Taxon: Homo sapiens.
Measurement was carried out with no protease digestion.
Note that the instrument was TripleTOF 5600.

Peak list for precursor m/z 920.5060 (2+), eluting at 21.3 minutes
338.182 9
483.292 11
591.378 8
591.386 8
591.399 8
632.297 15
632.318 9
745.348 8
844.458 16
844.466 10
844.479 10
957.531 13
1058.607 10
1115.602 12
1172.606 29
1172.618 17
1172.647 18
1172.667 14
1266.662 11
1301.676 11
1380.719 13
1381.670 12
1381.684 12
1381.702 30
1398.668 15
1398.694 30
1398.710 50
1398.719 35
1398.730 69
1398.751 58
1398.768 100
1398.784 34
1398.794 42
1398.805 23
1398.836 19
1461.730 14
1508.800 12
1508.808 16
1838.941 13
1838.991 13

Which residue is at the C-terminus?
N = asparagine.

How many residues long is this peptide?
17 amino acid residues.

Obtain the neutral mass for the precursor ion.
1838.997 Da. Working: subtract the proton mass 1.00728 from the m/z, then multiply by 2.

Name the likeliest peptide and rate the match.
{"VTIQPEGGTIIVTQNRN": 0.90}

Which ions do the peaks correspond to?
y5 at 632.32; y7 at 844.47; y8 at 957.53; y9 at 1058.61; y10 at 1115.60; y11 at 1172.65; y12 at 1301.68; y13-H2O at 1380.72; y13-NH3 at 1381.70; y13 at 1398.73; y14-H2O at 1508.80

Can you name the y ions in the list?
y5, y7, y8, y9, y10, y11, y12 and y13.